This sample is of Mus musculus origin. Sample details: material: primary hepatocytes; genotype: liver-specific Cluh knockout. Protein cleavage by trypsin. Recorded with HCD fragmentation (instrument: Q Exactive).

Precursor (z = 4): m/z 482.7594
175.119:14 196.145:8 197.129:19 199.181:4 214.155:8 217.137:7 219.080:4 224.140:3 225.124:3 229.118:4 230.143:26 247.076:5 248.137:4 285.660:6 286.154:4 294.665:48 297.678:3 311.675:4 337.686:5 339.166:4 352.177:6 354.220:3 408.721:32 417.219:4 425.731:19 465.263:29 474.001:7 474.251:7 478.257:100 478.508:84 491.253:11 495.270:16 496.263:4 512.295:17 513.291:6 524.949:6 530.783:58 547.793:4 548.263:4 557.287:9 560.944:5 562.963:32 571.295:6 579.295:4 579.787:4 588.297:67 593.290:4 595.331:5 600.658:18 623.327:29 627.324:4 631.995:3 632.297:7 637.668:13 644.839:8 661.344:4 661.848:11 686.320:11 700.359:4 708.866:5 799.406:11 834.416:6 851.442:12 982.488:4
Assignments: {"175.119": "y(1)", "230.143": "y(3)++", "294.665": "y(4)++", "352.177": "y(5)++", "408.721": "y(6)++", "465.263": "y(7)++", "530.783": "y(8)++", "588.297": "y(9)++", "644.839": "y(10)++", "708.866": "y(11)++", "524.949": "y(12)+++", "562.963": "y(13)+++", "600.658": "y(14)+++", "512.295": "b(4)", "799.406": "b(13)++", "571.295": "y(4)-NH3", "285.660": "y(4)-H2O++", "286.154": "y(4)-NH3++", "686.320": "y(5)-NH3", "579.295": "y(9)-H2O++", "579.787": "y(9)-NH3++", "700.359": "y(11)-NH3++", "224.140": "b(2)-H2O", "225.124": "b(2)-NH3", "339.166": "b(3)-NH3", "495.270": "b(4)-NH3", "248.137": "b(4)-NH3++", "623.327": "b(5)-NH3", "311.675": "b(5)-H2O++", "851.442": "b(7)-NH3", "425.731": "b(7)-H2O++", "982.488": "b(8)-NH3", "491.253": "b(8)-H2O++", "547.793": "b(9)-H2O++", "661.848": "b(11)-H2O++", "214.155": "a(2)", "478.257": "prec-H2O++++", "478.508": "prec-NH3++++", "219.080": "DM-CO internal", "229.118": "LD internal", "247.076": "DM internal"}
Candidate: QLNRQLDMILDEQRR
Chance of being right: 0.99
Mods: none; Elemental formula: C79H138N28O26S; Explained intensity: 84%; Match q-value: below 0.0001; Taxon: Mus musculus